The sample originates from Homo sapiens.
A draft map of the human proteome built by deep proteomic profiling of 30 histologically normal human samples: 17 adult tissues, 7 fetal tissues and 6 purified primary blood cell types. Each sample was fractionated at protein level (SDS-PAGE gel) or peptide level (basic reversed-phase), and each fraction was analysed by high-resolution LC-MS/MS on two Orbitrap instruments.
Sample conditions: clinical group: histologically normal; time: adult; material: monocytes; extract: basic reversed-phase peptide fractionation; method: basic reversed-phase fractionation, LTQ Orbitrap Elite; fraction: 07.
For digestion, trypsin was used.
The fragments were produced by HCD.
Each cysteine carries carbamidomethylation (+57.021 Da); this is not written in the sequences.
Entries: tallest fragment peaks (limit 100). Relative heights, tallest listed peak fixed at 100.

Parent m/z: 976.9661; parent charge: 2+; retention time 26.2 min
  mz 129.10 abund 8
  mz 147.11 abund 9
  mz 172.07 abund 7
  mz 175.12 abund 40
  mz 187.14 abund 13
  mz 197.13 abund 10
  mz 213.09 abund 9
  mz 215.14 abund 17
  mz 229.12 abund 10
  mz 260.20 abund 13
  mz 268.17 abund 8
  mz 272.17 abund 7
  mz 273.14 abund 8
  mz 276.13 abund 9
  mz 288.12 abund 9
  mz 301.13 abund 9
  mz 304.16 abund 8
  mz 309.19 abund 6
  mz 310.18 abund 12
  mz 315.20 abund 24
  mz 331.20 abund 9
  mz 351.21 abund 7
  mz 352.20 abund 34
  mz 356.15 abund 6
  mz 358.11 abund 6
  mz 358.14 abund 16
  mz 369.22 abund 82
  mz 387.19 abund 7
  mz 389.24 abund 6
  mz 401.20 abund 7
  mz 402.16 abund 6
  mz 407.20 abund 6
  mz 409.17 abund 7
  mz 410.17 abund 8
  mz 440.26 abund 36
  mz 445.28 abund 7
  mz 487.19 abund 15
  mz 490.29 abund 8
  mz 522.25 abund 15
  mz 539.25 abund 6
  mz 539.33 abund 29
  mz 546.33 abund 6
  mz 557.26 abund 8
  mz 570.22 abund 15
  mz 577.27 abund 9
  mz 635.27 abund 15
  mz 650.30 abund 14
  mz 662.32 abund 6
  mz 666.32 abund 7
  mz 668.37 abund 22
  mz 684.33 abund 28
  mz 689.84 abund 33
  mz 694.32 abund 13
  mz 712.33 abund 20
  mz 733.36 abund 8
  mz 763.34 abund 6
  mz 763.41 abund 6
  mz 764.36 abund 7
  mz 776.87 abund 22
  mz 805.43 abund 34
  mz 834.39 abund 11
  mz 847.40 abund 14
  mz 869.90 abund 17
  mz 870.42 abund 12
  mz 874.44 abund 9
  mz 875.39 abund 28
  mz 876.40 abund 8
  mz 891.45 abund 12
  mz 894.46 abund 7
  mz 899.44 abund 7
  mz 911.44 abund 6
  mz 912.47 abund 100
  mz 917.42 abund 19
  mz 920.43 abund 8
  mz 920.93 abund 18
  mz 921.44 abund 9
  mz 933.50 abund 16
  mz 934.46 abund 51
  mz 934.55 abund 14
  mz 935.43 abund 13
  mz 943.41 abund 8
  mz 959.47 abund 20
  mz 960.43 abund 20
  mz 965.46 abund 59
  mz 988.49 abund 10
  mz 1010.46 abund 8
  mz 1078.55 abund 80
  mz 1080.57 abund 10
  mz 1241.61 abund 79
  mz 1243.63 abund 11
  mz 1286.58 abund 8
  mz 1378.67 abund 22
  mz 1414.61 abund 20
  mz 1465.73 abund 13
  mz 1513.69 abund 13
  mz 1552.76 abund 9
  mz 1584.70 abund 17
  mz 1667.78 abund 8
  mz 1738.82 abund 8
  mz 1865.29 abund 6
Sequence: LTADSSHYLCHEVAPPR [confident, 99%]
Formula: C84H129N25O27S | Monoisotopic mass: 1951.9210 Da | Precursor mass error: -1.7 ppm | Explained intensity: 53% | Backbone bonds with an ion: 16 of 16 | From protein: Non-receptor tyrosine-protein kinase TYK2 (TYK2, P29597) | Taxon: Homo sapiens | Residues whose order the peaks leave open: none
Fragment assignments: 175.12 y1, 187.14 a2, 197.13 b2-H2O, 215.14 b2, 229.12 internal EV, 268.17 b3-H2O, 272.17 y2, 273.14 internal HY-CO, 288.12 internal TAD, 301.13 internal HY, 351.21 y3-H2O, 352.20 y3-NH3, 369.22 y3, 401.20 b4, 440.26 y4, 539.33 y5, 557.26 b6-H2O, 668.37 y6, 684.33 a7, 689.84 y11++, 694.32 b7-H2O, 712.33 b7, 733.36 y12++, 776.87 y13++, 805.43 y7, 834.39 y14++, 869.90 y15++, 875.39 b8, 920.43 y16++, 965.46 y8, 1078.55 y9, 1241.61 y10, 1378.67 y11, 1414.61 b12, 1513.69 b13, 1584.70 b14